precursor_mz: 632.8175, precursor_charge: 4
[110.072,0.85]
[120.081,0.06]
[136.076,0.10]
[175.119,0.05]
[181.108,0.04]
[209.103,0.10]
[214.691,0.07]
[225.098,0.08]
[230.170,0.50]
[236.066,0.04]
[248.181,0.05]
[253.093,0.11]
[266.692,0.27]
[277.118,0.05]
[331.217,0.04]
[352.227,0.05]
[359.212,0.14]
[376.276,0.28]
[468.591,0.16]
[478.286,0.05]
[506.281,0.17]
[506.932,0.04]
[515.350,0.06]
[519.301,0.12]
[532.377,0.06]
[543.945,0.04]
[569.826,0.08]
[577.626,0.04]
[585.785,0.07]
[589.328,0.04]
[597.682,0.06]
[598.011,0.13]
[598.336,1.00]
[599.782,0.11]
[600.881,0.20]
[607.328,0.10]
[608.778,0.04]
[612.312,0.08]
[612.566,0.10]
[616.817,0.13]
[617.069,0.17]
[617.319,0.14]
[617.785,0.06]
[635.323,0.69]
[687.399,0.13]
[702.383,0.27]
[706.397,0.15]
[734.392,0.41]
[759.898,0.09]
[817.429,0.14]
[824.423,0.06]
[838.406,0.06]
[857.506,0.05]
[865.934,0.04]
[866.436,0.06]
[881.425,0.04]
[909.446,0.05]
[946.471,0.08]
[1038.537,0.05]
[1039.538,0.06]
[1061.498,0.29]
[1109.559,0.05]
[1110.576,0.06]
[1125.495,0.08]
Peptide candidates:
- (tmt)-EFEVM(ox)EDHAGTYGLGDRK(tmt) 99%
PTMs: a TMT 6/10/11-plex tag on the N-terminus, oxidation on M5 and a TMT 6/10/11-plex tag on K18; Share of listed intensity explained: 82%; Cleavages seen: 12 of 17; Protein: Microtubule-associated protein tau (MAPT, P10636); Species: Homo sapiens; Precursor neutral mass: 2527.241 Da; Peptide ends: one end was not made by the enzyme
Interpreted peaks:
* 110.072 = imm H
* 120.081 = imm F
* 136.076 = imm Y
* 181.108 = int(HA-28)
* 209.103 = int(HA)
* 225.098 = int(DH-28)
* 230.170 = intact tag
* 253.093 = int(DH)
* 266.692 = y2^2
* 277.118 = int(FE)
* 331.217 = a1
* 359.212 = b1
* 376.276 = y1
* 468.591 = y11^3
* 478.286 = a2
* 506.281 = b2
* 506.932 = y12^3
* 515.350 = y2-17
* 519.301 = y7^2
* 532.377 = y2
* 569.826 = y8^2
* 589.328 = y9-18^2
* 598.336 = y9^2
* 607.328 = a3
* 616.817 = parent-64^4
* 617.069 = parent-64^4 M+1
* 617.319 = b3-18
* 635.323 = b3
* 687.399 = y4-17
* 702.383 = y11^2
* 706.397 = a4
* 734.392 = b4
* 759.898 = y12^2
* 817.429 = b5-64
* 824.423 = y13^2
* 857.506 = y6-17
* 881.425 = b5
* 946.471 = b6-64
* 1061.498 = b7-64
* 1125.495 = b7

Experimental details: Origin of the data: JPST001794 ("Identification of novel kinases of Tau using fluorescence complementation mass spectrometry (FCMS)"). The material is from Homo sapiens. Sample conditions: treatment: in vitro phosphorylation by ZAP70. Enzyme used for proteolysis: trypsin.